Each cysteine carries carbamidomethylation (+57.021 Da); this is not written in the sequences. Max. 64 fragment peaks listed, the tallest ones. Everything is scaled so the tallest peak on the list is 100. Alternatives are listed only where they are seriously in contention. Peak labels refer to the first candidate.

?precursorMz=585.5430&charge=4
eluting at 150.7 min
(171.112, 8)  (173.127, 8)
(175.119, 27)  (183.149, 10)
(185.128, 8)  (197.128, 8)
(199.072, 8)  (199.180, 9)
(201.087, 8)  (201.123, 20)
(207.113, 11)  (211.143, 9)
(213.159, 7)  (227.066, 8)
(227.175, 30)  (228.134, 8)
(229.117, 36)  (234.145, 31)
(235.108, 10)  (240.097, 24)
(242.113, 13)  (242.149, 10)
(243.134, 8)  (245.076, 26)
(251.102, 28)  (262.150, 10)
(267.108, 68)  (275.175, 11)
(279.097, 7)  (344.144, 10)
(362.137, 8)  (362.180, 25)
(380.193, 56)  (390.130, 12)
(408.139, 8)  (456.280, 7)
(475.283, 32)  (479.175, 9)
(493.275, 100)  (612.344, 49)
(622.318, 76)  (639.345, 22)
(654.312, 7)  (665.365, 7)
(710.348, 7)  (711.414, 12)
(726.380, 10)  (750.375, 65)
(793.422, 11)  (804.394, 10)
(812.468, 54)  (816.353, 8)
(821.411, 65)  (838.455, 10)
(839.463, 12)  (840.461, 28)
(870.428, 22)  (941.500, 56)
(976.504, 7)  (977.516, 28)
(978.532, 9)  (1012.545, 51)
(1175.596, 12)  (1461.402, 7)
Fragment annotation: y2 (234.145), y4 (475.283), y5 (612.344), y6 (711.414), y7 (812.468), y8 (941.500), y9 (1012.545), y10 (1175.596), y12^2+ (710.348), b2 (267.108), b3 (380.193), b4 (493.275), b5 (622.318), b6 (750.375), b7 (821.411), b3-H2O (362.180), b7-NH3 (804.394), a7 (793.422), internal AV (171.112), internal TV-CO (173.127), internal IL-CO (199.180), internal AE (201.087), internal TV (201.123), internal YA-CO (207.113), internal ED-H2O (227.066), internal IL (227.175), internal VE (229.117), internal YA (235.108), internal QL (242.149), internal Q(+0.98)I (243.134), internal ED (245.076), internal DY-CO (251.102), internal DY (279.097), internal VED (344.144), internal EDY-H2O (390.130), internal EDY (408.139), internal EDYA (479.175)
Possible identities:
  HQ(+0.98)ILEQAVEDYAETVHQLSK	0.98
Modified residues: deamidation on Q2; Chemical formula: C102H159N27O36; Share of listed intensity explained: 76%; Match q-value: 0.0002; From protein: Spectrin beta chain, non-erythrocytic 1 (Sptbn1, Q62261); Location: 1634-1653; Organism: Mus musculus; Measured neutral mass: 2338.143 Da; Stretches of unproven order: H1-Q2, E9-D10, Q17-L18, S19-K20

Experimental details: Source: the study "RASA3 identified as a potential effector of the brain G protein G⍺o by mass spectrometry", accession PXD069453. The sample was sourced from Mus musculus. Sample details: material: whole brain lysate immunoprecipitate; treatment: anti-Gαo IP, GTPγS; dose: 100 µM nucleotide; extract: gel plug in-gel tryptic digest. The digest was prepared with trypsin. Acquired on Q Exactive Plus.